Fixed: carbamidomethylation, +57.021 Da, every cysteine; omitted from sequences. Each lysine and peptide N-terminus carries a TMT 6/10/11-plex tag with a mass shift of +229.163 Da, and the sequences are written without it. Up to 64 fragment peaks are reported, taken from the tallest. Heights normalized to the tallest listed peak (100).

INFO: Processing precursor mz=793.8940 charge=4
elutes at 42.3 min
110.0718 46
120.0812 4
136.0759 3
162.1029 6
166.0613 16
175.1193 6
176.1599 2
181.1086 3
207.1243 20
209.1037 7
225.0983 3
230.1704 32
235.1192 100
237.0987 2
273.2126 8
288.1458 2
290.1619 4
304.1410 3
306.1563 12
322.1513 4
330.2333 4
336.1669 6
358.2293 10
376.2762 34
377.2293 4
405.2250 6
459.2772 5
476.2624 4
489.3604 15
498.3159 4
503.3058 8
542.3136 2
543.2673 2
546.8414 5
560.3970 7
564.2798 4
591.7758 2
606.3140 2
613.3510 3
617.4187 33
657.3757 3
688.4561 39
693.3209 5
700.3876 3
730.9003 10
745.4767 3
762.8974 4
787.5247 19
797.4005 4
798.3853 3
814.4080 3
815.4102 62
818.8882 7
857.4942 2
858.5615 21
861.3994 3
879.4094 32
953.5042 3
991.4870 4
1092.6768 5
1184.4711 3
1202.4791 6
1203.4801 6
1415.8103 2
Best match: QTM[+15.9949]ASDPHSLEEFCSDPHAVAGALK
Probability: 99%
PTMs: oxidation on M3; Intensity explained: 81%; Backbone bonds with an ion: 13 of 24; Residues the ladder does not order: A4-D6, P7-D16
Assignments:
110.0718 46 (H immonium)
120.0812 4 (F immonium)
136.0759 3 (?)
162.1029 6 (?)
166.0613 16 (?)
175.1193 6 (?)
176.1599 2 (?)
181.1086 3 (internal HA-CO)
207.1243 20 (internal PH-CO)
209.1037 7 (internal HA)
225.0983 3 (internal HS)
230.1704 32 (whole tag)
235.1192 100 (internal PH)
237.0987 2 (?)
273.2126 8 (?)
288.1458 2 (?)
290.1619 4 (?)
304.1410 3 (internal PHS-H2O)
306.1563 12 (internal PHA)
322.1513 4 (internal PHS)
330.2333 4 (a1)
336.1669 6 (?)
358.2293 10 (b1)
376.2762 34 (y1)
377.2293 4 (?)
405.2250 6 (internal PHAV)
459.2772 5 (b2)
476.2624 4 (internal PHAVA)
489.3604 15 (y2)
498.3159 4 (y8^2)
503.3058 8 (?)
542.3136 2 (b3-CH4SO)
543.2673 2 (?)
546.8414 5 (y9^2)
560.3970 7 (y3)
564.2798 4 (internal PHSLE)
591.7758 2 (b9-H2O^2)
606.3140 2 (b3)
613.3510 3 (b4-CH4SO)
617.4187 33 (y4)
657.3757 3 (?)
688.4561 39 (y5)
693.3209 5 (internal PHSLEE)
700.3876 3 (b5-CH4SO)
730.9003 10 (?)
745.4767 3 (?)
762.8974 4 (?)
787.5247 19 (y6)
797.4005 4 (?)
798.3853 3 (?)
814.4080 3 (?)
815.4102 62 (b6-CH4SO)
818.8882 7 (?)
857.4942 2 (?)
858.5615 21 (y7)
861.3994 3 (b6-H2O)
879.4094 32 (b6)
953.5042 3 (?)
991.4870 4 (?)
1092.6768 5 (y9)
1184.4711 3 (?)
1202.4791 6 (?)
1203.4801 6 (?)
1415.8103 2 (?)

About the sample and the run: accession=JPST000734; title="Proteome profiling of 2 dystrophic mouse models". The sample is from Mus musculus. Muscle cryosections lysed in SDS, filter-aided digestion with trypsin, TMT10plex labelling, IPG-IEF pH 3.7-4.9 peptide fractionation; nanoLC C18 with DMSO/formic acid gradient, Q Exactive data-dependent top-5 HCD. The sample: strain: C57BL/6 background; material: tibialis anterior muscle; health: mixed: healthy and Duchenne muscular dystrophy models; time: 16 weeks of age; multiplexed genotypes: wild type, mdx, mdx52 (3 mice each); fraction: IEF fraction 64. Protease used: trypsin. Instrument used: Q Exactive. Fragmentation used: HCD.